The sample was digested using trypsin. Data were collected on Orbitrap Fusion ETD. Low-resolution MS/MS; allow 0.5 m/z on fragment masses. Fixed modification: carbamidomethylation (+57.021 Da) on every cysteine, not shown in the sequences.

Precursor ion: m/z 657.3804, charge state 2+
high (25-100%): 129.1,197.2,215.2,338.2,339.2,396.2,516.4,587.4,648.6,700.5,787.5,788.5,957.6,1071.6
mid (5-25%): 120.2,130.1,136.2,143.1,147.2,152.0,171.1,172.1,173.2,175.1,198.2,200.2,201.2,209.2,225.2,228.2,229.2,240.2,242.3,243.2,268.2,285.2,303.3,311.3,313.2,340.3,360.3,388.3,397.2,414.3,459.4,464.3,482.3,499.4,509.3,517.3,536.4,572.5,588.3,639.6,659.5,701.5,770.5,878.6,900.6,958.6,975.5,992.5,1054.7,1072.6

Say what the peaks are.
147.2 [y1 +K] | 303.3 [y2 +R] | 360.3 [y3 +G] | 459.4 [y4 +V] | 516.4 [y5 +G] | 587.4 [y6 +A] | 700.5 [y7 +L] | 787.5 [y8 +S] | 900.6 [y9 +L] | 957.6 [y10 +G] | 1071.6 [y11 +N] | 536.4 [y11 2+] | 243.2 [b2 +EL] | 414.3 [b4 +NG] | 129.1 [y1-H2O] | 285.2 [y2-H2O] | 1054.7 [y11-NH3] | 225.2 [b2-H2O] | 339.2 [b3-H2O] | 396.2 [b4-H2O] | 509.3 [b5-H2O] | 215.2 [a2] | 499.4 [a5 or y5-NH3] | 770.5 [y8-NH3 or a8] | 648.6 [parent-H2O 2+] | 517.3 [y5 M+1] | 588.3 [y6 M+1] | 701.5 [y7 M+1] | 788.5 [y8 M+1] | 958.6 [y10 M+1] | 1072.6 [y11 M+1]

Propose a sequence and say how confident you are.
ELNGLSLAGVGRK
Chance of being right: 99%